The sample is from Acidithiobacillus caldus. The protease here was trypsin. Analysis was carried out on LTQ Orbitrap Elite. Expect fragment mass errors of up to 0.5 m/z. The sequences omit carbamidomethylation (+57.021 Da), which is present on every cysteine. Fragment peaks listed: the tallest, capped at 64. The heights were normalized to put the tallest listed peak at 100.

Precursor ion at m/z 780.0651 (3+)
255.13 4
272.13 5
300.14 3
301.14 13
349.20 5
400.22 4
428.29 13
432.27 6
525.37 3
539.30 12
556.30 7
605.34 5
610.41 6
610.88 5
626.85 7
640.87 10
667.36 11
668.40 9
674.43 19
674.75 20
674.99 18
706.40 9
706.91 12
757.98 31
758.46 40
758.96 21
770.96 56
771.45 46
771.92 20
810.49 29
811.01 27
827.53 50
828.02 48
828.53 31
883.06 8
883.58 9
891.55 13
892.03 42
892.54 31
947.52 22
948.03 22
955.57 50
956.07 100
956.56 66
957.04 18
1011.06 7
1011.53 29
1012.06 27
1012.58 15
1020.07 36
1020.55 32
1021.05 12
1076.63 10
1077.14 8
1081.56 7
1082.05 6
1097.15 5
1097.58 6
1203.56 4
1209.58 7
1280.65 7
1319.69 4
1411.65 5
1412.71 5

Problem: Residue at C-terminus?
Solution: Lysine, K.

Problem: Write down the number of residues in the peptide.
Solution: The peptide is 21 residues long.

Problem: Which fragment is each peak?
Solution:
301.14,y3
610.41,y12^2
810.49,y16^2
892.03,y17^2
956.07,y18^2
1076.63,y20^2
300.14,b2
428.29,b3
556.30,b4
891.55,b7
883.06,y17-H2O^2
539.30,b4-NH3
758.46,b6-H2O
400.22,a3

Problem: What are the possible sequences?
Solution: WLQQYGDLDGILAHGQEIPGK
Estimated confidence: high
Runners-up: n/a

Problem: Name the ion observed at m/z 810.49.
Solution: What appears at m/z 810.49 is y16^2, namely the last 16 residues (GDLDGILAHGQEIPGK), charge 2+.